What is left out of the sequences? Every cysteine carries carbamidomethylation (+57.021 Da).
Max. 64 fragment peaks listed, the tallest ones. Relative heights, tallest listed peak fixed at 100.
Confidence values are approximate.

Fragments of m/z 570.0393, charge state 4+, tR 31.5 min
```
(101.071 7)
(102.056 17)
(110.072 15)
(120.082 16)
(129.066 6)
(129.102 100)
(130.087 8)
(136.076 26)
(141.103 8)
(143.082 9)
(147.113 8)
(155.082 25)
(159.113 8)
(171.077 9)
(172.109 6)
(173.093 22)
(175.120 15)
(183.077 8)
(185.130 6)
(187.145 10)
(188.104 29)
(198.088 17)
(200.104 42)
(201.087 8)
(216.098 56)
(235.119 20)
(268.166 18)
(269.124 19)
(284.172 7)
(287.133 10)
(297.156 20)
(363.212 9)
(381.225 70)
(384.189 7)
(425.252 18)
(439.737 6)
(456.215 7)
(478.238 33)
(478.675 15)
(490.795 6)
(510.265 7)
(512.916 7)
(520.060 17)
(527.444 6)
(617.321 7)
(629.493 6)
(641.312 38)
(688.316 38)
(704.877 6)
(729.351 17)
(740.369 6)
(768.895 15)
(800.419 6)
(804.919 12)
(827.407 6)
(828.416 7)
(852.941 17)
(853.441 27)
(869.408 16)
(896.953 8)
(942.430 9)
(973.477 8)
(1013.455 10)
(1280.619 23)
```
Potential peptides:
* NTAQASPAGAKPGIADSVMEPHK - firm, 99%
Elemental formula: C96H157N29O33S | Calculated mass: 2276.1219 Da | Mass error: +2.7 ppm | Cleavages seen: 15 of 22 | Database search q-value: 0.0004 | Neutral mass: 2276.128 Da | Order not shown by the fragments: N1-T2, Q4-S6, P7-A8, G9-A10, P12-I14
Marked peaks: 101.071 is Q immonium, 102.056 is E immonium, 110.072 is H immonium, 129.102 is y1-H2O, 130.087 is y1-NH3, 147.113 is y1, 188.104 is a2, 198.088 is b2-H2O, 200.104 is int. AGA, 216.098 is b2, 268.166 is int. PGI, 269.124 is b3-H2O, 284.172 is y2, 287.133 is b3, 297.156 is int. PAGA, 363.212 is y3-H2O, 381.225 is y3, 384.189 is int. QASP, 425.252 is int. PAGAK, 510.265 is y4, 641.312 is y5, 704.877 is y13++, 740.369 is y6, 768.895 is y15++, 827.407 is y7, 852.941 is y17++, 853.441 is y17++ M+1, 869.408 is b10, 942.430 is y8, 1013.455 is y9, 1280.619 is y12

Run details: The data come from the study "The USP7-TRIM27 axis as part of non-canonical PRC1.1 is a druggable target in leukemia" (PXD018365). The sample analysed here came from Homo sapiens. The sample: strain: K562; genotype: expressing GFP-RING1B; treatment: vehicle (DMSO); extract: GFP-Trap pull-down. Proteins were digested with trypsin. Instrument: Q Exactive, HCD.